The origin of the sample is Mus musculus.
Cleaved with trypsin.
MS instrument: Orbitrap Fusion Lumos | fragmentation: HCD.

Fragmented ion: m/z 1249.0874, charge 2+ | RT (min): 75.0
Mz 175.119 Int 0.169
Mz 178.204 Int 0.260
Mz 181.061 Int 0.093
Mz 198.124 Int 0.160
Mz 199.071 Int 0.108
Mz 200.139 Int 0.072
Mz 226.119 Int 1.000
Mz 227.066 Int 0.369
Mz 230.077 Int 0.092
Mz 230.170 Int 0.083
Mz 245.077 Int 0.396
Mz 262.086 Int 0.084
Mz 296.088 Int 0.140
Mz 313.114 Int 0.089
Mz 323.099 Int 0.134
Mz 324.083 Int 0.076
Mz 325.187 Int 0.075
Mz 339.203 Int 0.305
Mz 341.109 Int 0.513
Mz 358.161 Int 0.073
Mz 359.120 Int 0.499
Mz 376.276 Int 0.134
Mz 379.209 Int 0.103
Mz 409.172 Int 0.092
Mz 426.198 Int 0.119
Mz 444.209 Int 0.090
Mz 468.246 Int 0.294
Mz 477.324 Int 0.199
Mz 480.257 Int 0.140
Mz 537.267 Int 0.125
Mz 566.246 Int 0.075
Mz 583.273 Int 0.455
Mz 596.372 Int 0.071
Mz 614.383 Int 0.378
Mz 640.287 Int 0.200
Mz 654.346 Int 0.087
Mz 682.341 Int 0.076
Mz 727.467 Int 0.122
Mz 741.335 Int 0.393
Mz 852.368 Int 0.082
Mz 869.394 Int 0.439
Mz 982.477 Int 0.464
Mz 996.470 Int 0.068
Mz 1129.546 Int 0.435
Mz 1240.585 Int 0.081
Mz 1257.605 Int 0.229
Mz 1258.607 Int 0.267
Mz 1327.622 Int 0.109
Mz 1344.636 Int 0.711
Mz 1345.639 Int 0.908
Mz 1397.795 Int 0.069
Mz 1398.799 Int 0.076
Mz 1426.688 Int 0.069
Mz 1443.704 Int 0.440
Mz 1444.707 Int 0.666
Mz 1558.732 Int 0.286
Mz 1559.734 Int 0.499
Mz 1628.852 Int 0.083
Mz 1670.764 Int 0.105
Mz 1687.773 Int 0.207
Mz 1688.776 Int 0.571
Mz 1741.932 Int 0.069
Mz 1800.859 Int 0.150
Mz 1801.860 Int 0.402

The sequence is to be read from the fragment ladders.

A neutral mass of 2496.160 Da follows from the precursor at m/z 1249.0874 with charge 2+.

y-ion ladder, read starting at the C-terminus, from H2O plus a proton (19.018):
y1 175.119: +156.101 = R
y3 379.209: +204.090 = a gap that may be F + G (this step gives no order)
y4 480.257: +101.048 = T
y5 640.287: +160.030 = C(+57.02)
y6 741.335: +101.048 = T
y7 869.394: +128.059 = Q
y8 982.477: +113.083 = L/I
y9 1129.546: +147.069 = F
y10 1257.605: +128.059 = Q
y11 1344.636: +87.031 = S
y12 1443.704: +99.068 = V
y13 1558.732: +115.028 = D
y14 1687.773: +129.041 = E
y15 1800.859: +113.086 = L/I
Spacing between the final y ion and MH+: 696.31 = a gap, left open

From the N-terminus, the b series, with one proton (1.007) as its origin:
b2 245.077: +244.070 = a gap that may be D + E, or M(+15.99) + P (this step gives no order)
b3 359.120: +114.043 = N

The complement of y 1800.859 lies 338.20 from b 359.120: a gap, left open

Partial sequence: {244.070}N{338.20}LEDVSQFLQTC(cam)T{204.090}R. I and L are not distinguished.

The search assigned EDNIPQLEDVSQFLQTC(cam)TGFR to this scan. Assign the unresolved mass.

Gap 244.070 -> ED (244.070)
Gap 338.20 -> IPQ (338.195)
Gap 204.090 -> GF (204.090)
Total: 2496.159 Da calculated, 2496.160 Da from the precursor.

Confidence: 99%
Fragment assignments: [(175.12, "y(1)"), (379.21, "y(3)"), (480.26, "y(4)"), (640.29, "y(5)"), (741.34, "y(6)"), (869.39, "y(7)"), (982.48, "y(8)"), (1129.55, "y(9)"), (1257.61, "y(10)"), (1344.64, "y(11)"), (1443.70, "y(12)"), (1558.73, "y(13)"), (1687.77, "y(14)"), (1800.86, "y(15)"), (245.08, "b(2)"), (359.12, "b(3)"), (852.37, "y(7)-NH3"), (1426.69, "y(12)-NH3"), (227.07, "b(2)-H2O"), (341.11, "b(3)-H2O"), (198.12, "internal-PQ-CO"), (226.12, "internal-PQ"), (230.08, "internal-DN"), (262.09, "internal-TC(cam)"), (325.19, "internal-NIP"), (339.20, "internal-IPQ"), (358.16, "internal-LED"), (468.25, "internal-PQLE"), (583.27, "internal-PQLED"), (682.34, "internal-PQLEDV"), (1258.61, "y(10) 13C"), (1345.64, "y(11) 13C"), (1444.71, "y(12) 13C"), (1559.73, "y(13) 13C")]